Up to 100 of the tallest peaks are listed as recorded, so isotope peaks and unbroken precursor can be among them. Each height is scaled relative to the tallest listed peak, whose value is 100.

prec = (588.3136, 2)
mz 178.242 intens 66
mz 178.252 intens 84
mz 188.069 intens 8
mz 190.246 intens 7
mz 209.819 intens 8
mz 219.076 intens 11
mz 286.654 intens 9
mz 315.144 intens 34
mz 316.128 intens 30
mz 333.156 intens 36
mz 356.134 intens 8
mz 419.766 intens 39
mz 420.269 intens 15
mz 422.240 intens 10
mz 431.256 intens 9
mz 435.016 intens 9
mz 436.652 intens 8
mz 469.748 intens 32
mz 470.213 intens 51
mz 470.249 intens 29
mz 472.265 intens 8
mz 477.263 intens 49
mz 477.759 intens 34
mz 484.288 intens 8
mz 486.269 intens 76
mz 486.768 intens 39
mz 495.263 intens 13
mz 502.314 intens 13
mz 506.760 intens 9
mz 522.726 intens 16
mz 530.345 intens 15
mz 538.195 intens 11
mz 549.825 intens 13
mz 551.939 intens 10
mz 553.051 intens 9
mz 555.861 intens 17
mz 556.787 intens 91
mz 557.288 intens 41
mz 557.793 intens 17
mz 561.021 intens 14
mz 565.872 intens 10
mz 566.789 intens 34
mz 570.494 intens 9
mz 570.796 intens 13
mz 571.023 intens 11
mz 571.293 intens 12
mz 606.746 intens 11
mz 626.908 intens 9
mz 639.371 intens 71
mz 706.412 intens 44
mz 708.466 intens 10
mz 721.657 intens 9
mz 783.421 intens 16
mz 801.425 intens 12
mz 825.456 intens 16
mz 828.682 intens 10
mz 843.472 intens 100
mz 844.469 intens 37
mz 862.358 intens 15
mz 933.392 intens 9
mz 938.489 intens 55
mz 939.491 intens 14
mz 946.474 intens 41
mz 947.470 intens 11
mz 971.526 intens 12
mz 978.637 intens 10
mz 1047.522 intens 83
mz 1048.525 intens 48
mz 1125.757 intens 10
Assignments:
- y2, 333.156
- y3, 470.213
- y6, 783.421
- y7, 946.474
- y8, 1047.522
- b6, 706.412
- b7, 843.472
- b7^2+, 422.240
- b8, 971.526
- b8^2+, 486.269
- y2-18, 315.144
- y2-17, 316.128
- b7-18, 825.456
- b8-18^2+, 477.263
- b8^2+ iso1, 486.768
- b7 iso1, 844.469
- y7 iso1, 947.470
- y8 iso1, 1048.525
Peptide call: KTYSLLHQW (99%)
PTMs: none
Error: -0.7 ppm
Share of listed intensity explained: 42%
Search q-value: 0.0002
From protein: Phosphatidylinositol 4-phosphate 3-kinase C2 domain-containing subunit alpha (PIK3C2A, O00443)
Organism: Homo sapiens
Measured neutral mass: 1174.613 Da

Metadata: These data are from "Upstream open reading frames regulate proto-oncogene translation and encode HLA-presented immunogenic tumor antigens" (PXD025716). Organism: Homo sapiens. Protease digestion: not performed. Tandem mass spectra were obtained by CID.